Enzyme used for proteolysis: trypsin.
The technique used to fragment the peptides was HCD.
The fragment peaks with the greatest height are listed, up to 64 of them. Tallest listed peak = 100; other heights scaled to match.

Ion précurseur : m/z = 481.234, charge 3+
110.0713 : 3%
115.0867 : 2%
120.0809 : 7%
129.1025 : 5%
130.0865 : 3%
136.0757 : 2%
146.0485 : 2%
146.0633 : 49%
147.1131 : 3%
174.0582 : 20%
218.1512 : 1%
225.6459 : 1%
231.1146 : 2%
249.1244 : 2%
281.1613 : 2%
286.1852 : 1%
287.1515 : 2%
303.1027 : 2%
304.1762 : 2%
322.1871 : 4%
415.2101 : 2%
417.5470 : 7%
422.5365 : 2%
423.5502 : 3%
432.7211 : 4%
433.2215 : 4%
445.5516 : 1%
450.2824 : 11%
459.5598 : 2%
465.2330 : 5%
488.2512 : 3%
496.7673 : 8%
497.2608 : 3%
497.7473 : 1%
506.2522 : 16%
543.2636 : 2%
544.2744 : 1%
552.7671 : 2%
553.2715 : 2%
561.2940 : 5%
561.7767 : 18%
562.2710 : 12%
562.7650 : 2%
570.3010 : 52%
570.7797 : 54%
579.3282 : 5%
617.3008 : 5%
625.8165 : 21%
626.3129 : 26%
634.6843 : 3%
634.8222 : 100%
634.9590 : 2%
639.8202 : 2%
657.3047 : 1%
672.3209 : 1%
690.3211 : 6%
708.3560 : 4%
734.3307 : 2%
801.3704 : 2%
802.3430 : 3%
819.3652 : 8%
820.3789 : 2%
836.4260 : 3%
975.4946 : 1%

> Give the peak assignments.
- 120.0809: Imm-F
- 129.1025: y1-H2O
- 130.0865: y1-NH3
- 146.0633: a1
- 147.1131: y1
- 174.0582: b1
- 225.6459: y3++
- 281.1613: y4-H2O++
- 286.1852: y2-NH3
- 303.1027: b2
- 304.1762: int. FR
- 415.2101: int. EFR-H2O
- 423.5502: y9+++
- 433.2215: int. EFR
- 450.2824: y3
- 488.2512: y7-NH3++
- 496.7673: y7++
- 561.2940: y8-H2O++
- 570.3010: y8++
- 579.3282: y4
- 625.8165: y9-H2O++
- 626.3129: y9-NH3++
- 634.8222: y9++
- 734.3307: b5
- 836.4260: y6
- 975.4946: y7-NH3

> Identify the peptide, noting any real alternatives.
[+42.0106]-MEFRQEEFRK (near certain, 99%)